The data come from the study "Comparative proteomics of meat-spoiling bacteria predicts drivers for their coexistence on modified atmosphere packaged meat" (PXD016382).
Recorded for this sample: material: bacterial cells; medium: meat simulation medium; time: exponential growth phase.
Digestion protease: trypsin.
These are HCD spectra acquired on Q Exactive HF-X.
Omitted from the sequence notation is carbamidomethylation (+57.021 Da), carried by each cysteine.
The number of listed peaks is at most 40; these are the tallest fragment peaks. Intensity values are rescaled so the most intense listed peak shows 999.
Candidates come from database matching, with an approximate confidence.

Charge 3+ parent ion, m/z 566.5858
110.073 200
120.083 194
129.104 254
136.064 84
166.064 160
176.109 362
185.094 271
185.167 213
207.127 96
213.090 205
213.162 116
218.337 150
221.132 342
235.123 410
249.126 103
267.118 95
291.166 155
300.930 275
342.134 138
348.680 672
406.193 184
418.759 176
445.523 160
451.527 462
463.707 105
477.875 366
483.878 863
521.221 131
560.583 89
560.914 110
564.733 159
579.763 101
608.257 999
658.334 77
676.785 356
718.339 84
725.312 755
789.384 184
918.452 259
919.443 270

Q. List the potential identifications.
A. FTPHSSDDDDRSYR - 99%

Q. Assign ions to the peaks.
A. y4++ (291.17), y5++ (348.68), y6++ (406.19), y7++ (463.71), y8++ (521.22), y9++ (564.73), y10++ (608.26), y11++ (676.79), y11+++ (451.53), y12++ (725.31), y12+++ (483.88), b2+ (249.13), a2+ (221.13), precursor-H2O+++ (560.58), precursor-NH3+++ (560.91), internal-PH-CO (207.13), internal-PH (235.12), immonium H (110.07), immonium F (120.08)